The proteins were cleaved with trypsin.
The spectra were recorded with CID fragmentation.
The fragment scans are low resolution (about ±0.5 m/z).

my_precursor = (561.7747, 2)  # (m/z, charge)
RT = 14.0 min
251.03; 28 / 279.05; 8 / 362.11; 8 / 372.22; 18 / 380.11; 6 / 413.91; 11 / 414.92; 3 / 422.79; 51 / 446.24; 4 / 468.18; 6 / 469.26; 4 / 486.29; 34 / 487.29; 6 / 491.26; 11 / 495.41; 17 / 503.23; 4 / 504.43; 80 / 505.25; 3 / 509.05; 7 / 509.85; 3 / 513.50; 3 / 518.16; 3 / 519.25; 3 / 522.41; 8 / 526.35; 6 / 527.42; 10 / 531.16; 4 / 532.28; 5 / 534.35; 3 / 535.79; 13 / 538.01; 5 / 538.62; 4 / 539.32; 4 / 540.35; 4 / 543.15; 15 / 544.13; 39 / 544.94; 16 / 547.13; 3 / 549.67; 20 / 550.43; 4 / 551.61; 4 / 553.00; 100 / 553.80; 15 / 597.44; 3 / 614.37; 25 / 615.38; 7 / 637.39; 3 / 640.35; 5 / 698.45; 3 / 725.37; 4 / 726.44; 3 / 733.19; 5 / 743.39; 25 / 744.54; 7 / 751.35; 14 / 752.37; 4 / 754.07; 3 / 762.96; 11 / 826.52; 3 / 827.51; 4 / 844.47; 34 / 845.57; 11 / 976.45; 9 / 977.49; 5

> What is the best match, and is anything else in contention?
  DYTEKNPQK (high)

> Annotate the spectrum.
mz,ion
251.03,a2
279.05,b2
362.11,b3-H2O
372.22,y3
380.11,b3
413.91,y7-H2O 2+
422.79,y7 2+
486.29,y4
487.29,y4 isotope
491.26,b4-H2O
495.41,y8-H2O 2+
504.43,y8 2+
553.00,prec-H2O 2+
614.37,y5
615.38,y5 isotope
637.39,b5
725.37,y6-H2O
743.39,y6
744.54,y6 isotope
751.35,b6
752.37,b6 isotope
826.52,y7-H2O
827.51,y7-NH3
844.47,y7
845.57,y7 isotope
976.45,b8
977.49,b8 isotope

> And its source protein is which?
Histidine biosynthesis bifunctional protein HisIE (hisI, A0A1M5ZGB8, Butyrivibrio fibrisolvens), residues 359 to 367.

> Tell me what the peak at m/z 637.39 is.
At m/z 637.39 the ion is b5, which denotes the first 5 residues (DYTEK), charge 1+.

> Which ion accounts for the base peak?
m/z 553.00, ion prec-H2O 2+, the whole peptide after loss of water.

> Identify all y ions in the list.
y3, y4, y5, y6, y7 and y8.